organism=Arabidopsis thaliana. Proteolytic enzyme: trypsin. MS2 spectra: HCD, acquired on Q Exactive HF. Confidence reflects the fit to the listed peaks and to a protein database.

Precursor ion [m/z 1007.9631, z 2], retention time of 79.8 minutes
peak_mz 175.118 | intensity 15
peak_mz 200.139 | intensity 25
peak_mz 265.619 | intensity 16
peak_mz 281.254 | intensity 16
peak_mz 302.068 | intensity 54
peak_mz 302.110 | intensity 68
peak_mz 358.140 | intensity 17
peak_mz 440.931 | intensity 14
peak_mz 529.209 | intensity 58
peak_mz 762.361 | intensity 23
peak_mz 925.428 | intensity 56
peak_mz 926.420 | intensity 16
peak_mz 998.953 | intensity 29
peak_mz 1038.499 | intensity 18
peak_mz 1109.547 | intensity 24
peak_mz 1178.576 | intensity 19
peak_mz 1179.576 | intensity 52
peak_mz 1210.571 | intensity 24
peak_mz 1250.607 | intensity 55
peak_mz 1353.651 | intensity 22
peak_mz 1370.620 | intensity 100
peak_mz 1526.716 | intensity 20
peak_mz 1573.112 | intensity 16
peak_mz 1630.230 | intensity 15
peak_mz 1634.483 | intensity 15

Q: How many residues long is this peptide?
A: A total of 17 residues.

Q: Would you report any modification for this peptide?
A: Yes - oxidation on M3 and carbamidomethylation on C7.

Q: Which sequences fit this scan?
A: {"QVM(ox)NGVC(cam)TALYTDEELR": "99%"}

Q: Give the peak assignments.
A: 1370.620 (y11), 529.209 (b5-NH3), 925.428 (y7), 998.953 (p-H2O++), 200.139 (a2), 1109.547 (y9), 762.361 (y6), 1526.716 (y13), 1038.499 (y8), 358.140 (b3-NH3), 175.118 (y1)

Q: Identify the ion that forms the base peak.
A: The peak at m/z 1370.620 is the ion y11, which here means the last 11 residues (CTALYTDEELR), charge 1+.

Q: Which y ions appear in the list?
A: y1, y6, y7, y8, y9, y11 and y13.

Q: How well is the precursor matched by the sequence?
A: Taking 1007.9641 as the calculated m/z, the error equals -1.0 ppm.